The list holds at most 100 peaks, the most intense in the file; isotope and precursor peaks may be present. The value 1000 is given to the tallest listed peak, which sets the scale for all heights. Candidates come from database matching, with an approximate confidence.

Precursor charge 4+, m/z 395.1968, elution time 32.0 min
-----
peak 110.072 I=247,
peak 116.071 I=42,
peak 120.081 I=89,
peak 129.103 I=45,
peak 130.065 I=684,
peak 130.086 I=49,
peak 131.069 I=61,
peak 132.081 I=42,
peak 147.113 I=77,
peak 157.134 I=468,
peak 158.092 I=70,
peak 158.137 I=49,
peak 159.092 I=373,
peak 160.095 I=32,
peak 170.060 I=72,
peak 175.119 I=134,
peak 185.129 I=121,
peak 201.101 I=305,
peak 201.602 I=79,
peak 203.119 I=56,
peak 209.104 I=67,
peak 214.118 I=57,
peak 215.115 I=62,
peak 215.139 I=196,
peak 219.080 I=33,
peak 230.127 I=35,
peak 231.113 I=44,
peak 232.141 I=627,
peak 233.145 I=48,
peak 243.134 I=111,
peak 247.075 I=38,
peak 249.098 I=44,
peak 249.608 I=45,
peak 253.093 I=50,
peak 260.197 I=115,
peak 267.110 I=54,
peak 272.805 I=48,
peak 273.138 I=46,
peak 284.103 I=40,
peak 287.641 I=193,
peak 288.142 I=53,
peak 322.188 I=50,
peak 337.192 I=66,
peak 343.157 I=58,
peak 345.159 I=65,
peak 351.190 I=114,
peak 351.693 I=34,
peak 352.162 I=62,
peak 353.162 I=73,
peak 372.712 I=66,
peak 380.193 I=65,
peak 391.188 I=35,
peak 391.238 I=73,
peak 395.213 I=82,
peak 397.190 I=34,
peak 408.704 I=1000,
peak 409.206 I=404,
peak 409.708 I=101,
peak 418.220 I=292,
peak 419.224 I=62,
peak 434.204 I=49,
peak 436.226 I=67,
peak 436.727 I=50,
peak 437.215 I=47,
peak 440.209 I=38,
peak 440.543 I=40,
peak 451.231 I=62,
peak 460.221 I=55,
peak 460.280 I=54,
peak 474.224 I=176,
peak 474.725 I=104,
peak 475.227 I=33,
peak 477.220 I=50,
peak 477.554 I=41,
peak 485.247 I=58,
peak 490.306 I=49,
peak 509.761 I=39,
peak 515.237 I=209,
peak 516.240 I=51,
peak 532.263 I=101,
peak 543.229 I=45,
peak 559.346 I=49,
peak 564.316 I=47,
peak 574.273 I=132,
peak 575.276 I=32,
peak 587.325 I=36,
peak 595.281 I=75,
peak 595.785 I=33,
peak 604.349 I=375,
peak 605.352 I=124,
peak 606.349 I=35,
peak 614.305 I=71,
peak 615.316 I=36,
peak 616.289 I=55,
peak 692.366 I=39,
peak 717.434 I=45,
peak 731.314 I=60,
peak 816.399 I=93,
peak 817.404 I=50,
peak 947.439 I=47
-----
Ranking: {"LEHALHDMVNWGR": 0.99}
Formula: C69H104N22O19S | Calculated monoisotopic mass: 1576.7569 Da | Precursor error: +0.8 ppm | Cleavages seen: 11 of 12 | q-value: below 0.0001 | From protein: NADH-quinone oxidoreductase subunit B (nuoB, Q7N2I8) | Species: Photorhabdus laumondii | Residues whose order the peaks leave open: L1-E2
Marked peaks:
immonium H 110.072
y1-17 158.092
immonium W 159.092
immonium W isotope 160.095
y1 175.119
y3-17^2+ 201.101
y3-17^2+ isotope 201.602
int MV-28 203.119
int HA 209.104
int VN 214.118
y2-17 215.115
a2 215.139
int DM-28 219.080
int MV 231.113
y2 232.141
y2 isotope 233.145
b2 243.134
int DM 247.075
int EH-18 249.098
int HD 253.093
int EH 267.110
b7^3+ 272.805
b7^3+ isotope 273.138
int HAL 322.188
int MVN 345.159
b6^2+ 351.190
b6^2+ isotope 351.693
b3 380.193
b7^2+ 408.704
b7^2+ isotope 409.206
b7^2+ 2nd isotope 409.708
y3 418.220
y3 isotope 419.224
int ALHD 437.215
b4 451.231
b8^2+ 474.224
b8^2+ isotope 474.725
b8^2+ 2nd isotope 475.227
y4-17 515.237
y4-17 isotope 516.240
y4 532.263
b5 564.316
y5-17 614.305
y5-17 isotope 615.316
b7 816.399
b7 isotope 817.404
b8 947.439
Likely co-fragmented peptide: ALNVMLK (2+, m/z 394.74): y1 147.113, b2 185.129, y2 260.197, y3 391.238, y4 490.306, y5 604.349, y6 717.434

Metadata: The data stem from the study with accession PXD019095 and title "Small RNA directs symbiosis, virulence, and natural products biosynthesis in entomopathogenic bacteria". In terms of species, the sample is from Photorhabdus laumondii. Cell pellets lysed in deoxycholate buffer, reduced with TCEP, alkylated with chloroacetamide, trypsin digested, desalted on C18 spin columns; nanoLC C18 30 min gradient on Q Exactive Plus, label-free quantification. The peptides result from digestion with trypsin.